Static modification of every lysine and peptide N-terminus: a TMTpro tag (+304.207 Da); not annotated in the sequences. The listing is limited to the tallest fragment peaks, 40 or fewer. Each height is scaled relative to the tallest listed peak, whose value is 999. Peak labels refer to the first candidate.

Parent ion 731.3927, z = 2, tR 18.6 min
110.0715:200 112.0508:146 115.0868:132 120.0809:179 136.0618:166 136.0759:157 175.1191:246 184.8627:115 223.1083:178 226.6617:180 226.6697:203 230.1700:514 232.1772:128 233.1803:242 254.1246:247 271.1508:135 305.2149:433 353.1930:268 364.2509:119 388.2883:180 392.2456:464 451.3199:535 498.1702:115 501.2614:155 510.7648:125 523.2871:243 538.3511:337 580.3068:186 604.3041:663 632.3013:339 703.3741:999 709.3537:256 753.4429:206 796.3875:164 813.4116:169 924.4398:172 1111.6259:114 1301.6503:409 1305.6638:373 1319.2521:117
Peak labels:
| m/z | ion |
|---|---|
| 451.3199 | y1 |
| 392.2456 | b1 |
| 305.2149 | tag ion |
| 538.3511 | y2 |
| 709.3537 | b4 |
| 523.2871 | b2 |
| 753.4429 | y4 |
| 580.3068 | b3 |
| 924.4398 | b6 |
| 796.3875 | b5 |
| 364.2509 | a1 |
Candidate peptides: {"SMGESQSK": "99%"}
Modified residues: only the fixed ones
Matched intensity: 30%
Backbone bonds with an ion: 7 of 7
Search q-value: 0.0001
Protein match: Zinc fingers and homeoboxes protein 2 (ZHX2, Q9Y6X8)
Location: 65-72
Species: Homo sapiens
Observed mass: 1460.771 Da
Residues whose order the peaks leave open: none

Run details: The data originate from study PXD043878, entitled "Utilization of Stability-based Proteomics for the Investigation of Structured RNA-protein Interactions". Species sampled: Homo sapiens. Recorded for this sample: strain: LNCaP; material: nuclear lysate. Protease for the digest: trypsin. The mass spectrometer used was Orbitrap Exploris 480, with HCD as the fragmentation method.